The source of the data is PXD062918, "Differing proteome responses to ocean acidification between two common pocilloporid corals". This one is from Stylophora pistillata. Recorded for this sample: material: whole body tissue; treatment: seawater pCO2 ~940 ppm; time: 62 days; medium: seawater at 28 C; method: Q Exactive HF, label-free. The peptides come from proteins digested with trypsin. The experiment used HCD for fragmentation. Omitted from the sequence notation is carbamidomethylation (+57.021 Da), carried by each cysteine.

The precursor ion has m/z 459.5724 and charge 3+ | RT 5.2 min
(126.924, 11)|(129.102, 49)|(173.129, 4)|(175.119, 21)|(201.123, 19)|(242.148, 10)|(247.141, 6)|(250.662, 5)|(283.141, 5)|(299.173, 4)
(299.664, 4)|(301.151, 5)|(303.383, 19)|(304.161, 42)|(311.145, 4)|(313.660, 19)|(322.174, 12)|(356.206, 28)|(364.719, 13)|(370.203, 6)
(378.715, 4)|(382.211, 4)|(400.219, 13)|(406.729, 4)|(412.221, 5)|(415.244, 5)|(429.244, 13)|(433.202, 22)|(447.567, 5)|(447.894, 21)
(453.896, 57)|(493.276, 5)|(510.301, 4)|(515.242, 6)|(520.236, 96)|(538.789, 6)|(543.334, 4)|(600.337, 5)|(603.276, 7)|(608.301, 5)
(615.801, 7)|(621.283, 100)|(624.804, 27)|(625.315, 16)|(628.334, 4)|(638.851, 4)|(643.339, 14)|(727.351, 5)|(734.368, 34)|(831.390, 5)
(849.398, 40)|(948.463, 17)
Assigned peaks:
- 175.119: y1
- 283.141: b3-18
- 301.151: b3
- 304.161: y2
- 311.145: y5^2
- 313.660: b6-17^2
- 322.174: b6^2
- 370.203: b7-17^2
- 378.715: b7^2
- 400.219: int(GDKV)
- 412.221: b4-17
- 429.244: b4
- 433.202: y3
- 453.896: precursor-17^3
- 510.301: b5-18
- 520.236: y4
- 603.276: y5-18
- 615.801: y11-18^2
- 621.283: y5
- 624.804: y11^2
- 643.339: b6
- 734.368: y6
- 831.390: y7-18
- 849.398: y7
- 948.463: y8
Proposed peptides:
- KGDKVDLTSEER - confident, 99%
Calculated mass: 1375.6943 Da
Intensity explained: 68%
Backbone bonds with an ion: 10 of 11
Protein: 14-3-3-like protein 2 (ftt-2, A0A2B4SWS6)
Observed mass: 1375.695 Da